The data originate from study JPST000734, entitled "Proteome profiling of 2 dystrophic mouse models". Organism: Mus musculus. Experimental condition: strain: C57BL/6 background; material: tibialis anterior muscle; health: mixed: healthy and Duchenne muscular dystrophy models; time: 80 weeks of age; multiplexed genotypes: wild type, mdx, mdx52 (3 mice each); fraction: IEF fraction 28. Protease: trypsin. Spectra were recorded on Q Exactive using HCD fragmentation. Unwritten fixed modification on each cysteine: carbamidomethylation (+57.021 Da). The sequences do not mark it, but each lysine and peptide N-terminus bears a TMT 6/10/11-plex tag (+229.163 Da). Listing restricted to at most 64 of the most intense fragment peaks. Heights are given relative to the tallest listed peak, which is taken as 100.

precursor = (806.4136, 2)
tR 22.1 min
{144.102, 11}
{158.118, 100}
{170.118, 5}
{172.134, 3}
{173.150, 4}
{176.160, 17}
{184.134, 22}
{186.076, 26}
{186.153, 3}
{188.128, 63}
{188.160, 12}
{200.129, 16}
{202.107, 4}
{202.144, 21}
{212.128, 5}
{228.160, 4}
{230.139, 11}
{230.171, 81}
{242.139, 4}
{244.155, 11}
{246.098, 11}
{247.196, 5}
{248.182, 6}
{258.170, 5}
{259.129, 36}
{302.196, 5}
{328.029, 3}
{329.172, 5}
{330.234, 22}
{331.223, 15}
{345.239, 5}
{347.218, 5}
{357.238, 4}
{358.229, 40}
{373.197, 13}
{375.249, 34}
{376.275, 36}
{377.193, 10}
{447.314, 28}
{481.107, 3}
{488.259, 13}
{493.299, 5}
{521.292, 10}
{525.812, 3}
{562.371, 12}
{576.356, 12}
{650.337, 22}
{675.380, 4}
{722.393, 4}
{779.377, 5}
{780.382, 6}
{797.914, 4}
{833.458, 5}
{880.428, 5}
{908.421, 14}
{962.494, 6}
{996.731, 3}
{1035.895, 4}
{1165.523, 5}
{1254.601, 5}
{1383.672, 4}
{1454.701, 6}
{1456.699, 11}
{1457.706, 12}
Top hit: QYEEEQEAK (fairly high)
Precursor error: -4.2 ppm; Intensity explained: 34%; Backbone bonds with an ion: 8 of 8; Measured neutral mass: 1610.813 Da; Peptide ends: one end was not made by the enzyme; Residues the ladder does not order: none
Peak assignments: intact tag at 230.171; b1 at 358.229; y1 at 376.275; y2 at 447.314; b3 at 650.337; a1 at 330.234; b5 at 908.421; y3 at 576.356; b2 at 521.292; y6 at 962.494; a2 at 493.299; b4 at 779.377; y8 at 1254.601; a5 at 880.428; y5 at 833.458; b7 at 1165.523